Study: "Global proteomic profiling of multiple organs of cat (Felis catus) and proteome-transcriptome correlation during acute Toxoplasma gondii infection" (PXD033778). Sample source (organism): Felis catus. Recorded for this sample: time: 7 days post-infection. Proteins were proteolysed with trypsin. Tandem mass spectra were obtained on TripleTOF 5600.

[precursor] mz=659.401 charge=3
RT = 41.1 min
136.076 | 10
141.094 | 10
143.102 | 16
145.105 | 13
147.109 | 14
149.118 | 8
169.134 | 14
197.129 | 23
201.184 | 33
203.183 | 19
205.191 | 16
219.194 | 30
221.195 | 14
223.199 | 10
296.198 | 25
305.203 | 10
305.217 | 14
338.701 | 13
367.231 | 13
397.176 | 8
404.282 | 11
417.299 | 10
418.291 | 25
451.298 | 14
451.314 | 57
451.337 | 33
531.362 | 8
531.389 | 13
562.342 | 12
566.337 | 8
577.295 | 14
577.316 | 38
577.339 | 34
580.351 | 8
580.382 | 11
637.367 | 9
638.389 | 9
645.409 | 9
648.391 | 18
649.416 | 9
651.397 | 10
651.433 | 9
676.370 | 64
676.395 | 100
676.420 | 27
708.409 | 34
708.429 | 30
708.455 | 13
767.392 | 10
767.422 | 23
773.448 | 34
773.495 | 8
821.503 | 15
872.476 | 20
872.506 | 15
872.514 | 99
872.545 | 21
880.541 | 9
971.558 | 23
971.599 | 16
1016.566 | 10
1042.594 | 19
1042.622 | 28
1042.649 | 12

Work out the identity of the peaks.
* 296.20 = int(VPV)
* 367.23 = int(PVVA)
* 451.31 = y_1
* 562.34 = y_2-H2O
* 577.32 = b_3
* 580.35 = y_2
* 651.40 = y_3
* 676.40 = b_4
* 708.43 = y_4
* 773.45 = b_5
* 821.50 = y_5
* 872.51 = b_6
* 1042.62 = b_8

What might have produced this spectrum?
(itraq8)-GTNVPVVALLGAEK(itraq8) 99%

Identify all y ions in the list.
y1, y2, y3, y4 and y5.

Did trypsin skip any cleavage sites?
There are none.